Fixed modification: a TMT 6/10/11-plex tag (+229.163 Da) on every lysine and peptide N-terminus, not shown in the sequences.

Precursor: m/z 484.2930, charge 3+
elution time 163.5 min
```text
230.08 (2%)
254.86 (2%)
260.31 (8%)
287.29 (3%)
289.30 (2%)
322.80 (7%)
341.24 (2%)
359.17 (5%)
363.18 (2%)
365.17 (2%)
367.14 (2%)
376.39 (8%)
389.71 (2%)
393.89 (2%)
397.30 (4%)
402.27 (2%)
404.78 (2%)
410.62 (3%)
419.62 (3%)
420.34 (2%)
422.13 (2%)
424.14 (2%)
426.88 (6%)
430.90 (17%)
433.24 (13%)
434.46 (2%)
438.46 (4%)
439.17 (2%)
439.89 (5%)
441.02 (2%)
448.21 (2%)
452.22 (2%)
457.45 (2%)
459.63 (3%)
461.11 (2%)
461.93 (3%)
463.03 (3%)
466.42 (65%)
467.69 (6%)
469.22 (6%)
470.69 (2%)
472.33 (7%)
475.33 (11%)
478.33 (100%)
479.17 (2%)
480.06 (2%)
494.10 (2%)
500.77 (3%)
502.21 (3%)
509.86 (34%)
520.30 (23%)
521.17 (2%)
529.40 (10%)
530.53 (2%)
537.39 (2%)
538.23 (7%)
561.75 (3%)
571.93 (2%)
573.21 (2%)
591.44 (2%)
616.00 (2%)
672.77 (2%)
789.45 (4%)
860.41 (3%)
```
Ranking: {"LFALDAASGK": 0.99}
PTMs: only the fixed ones
Formula: C61[13C]8H113N13[15N]2O18
Calculated monoisotopic mass: 1449.8597 Da
Intensity explained: 63%
Backbone bonds with an ion: 5 of 9
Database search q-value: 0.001
Neutral mass: 1449.857 Da
Peak identities:
parent-H2O³⁺ 478.33
b7²⁺ 466.42
b8²⁺ 509.86
y3 520.30
b6²⁺ 430.90
y2 433.24
b9-H2O²⁺ 529.40
y1 376.39
b5 789.45
b6 860.41
y3 iso1 521.17

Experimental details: Peptides were generated by digestion with trypsin. Instrument and fragmentation method: Orbitrap Fusion Lumos, CID. Fragment tolerance: 0.5 m/z.